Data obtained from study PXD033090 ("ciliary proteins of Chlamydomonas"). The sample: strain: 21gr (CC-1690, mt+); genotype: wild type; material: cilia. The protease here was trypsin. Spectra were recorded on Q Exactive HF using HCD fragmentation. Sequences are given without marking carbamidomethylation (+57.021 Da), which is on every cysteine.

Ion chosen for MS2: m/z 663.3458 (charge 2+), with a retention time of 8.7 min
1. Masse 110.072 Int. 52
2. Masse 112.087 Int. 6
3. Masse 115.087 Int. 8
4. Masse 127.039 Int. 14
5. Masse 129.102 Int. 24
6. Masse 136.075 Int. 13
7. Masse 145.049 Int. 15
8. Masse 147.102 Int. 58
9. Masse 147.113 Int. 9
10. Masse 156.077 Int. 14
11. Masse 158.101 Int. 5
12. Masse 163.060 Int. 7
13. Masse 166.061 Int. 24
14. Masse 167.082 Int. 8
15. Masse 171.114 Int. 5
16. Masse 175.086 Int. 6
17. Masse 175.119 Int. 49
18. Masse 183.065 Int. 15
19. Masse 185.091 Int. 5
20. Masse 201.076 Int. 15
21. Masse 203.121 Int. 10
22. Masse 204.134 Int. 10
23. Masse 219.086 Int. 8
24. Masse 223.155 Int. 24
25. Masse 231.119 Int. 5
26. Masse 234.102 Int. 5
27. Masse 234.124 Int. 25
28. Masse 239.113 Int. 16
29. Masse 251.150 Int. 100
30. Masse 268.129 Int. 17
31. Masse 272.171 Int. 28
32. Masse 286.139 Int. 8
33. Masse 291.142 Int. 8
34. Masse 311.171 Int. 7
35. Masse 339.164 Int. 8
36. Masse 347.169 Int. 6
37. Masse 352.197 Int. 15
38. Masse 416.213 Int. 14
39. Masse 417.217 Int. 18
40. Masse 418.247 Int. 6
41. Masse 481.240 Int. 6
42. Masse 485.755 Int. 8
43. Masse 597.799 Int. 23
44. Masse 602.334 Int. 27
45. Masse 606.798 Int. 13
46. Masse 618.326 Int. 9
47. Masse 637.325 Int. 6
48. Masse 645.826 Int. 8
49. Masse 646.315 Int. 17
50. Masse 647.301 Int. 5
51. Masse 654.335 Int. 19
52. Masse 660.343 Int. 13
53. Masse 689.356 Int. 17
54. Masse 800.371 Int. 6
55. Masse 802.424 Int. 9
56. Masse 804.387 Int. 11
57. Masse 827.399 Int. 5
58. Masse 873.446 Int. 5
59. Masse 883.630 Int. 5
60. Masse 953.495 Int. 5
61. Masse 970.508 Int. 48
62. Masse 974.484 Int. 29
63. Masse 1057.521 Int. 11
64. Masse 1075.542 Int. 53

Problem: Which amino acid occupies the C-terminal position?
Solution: R = arginine.

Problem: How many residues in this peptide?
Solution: The peptide has 12 residues.

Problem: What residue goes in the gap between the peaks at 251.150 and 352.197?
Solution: A difference of 101.047 is observed; it matches threonine (T), residue mass 101.048.

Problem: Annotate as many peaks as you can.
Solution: 175.119 (y1), 418.247 (y3), 618.326 (y5), 689.356 (y6), 804.387 (y7), 974.484 (y9), 1075.542 (y10), 606.798 (y11(2+)), 251.150 (b2), 352.197 (b3), 637.325 (b6), 1057.521 (y10-H2O), 597.799 (y11-H2O(2+)), 223.155 (a2), 654.335 (p-H2O(2+)), 171.114 (int GL), 239.113 (int HT), 286.139 (int GLD), 110.072 (imm. H), 112.087 (imm. R-NH3)

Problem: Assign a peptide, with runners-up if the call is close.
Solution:
- LHTGLDAAEKDR (confidence 99%)

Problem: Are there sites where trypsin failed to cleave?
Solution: Missed cleavage count: 1; located after K10.

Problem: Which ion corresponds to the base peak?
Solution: The ion at m/z 251.150 is b2, corresponding to the first 2 residues (LH), charge 1+.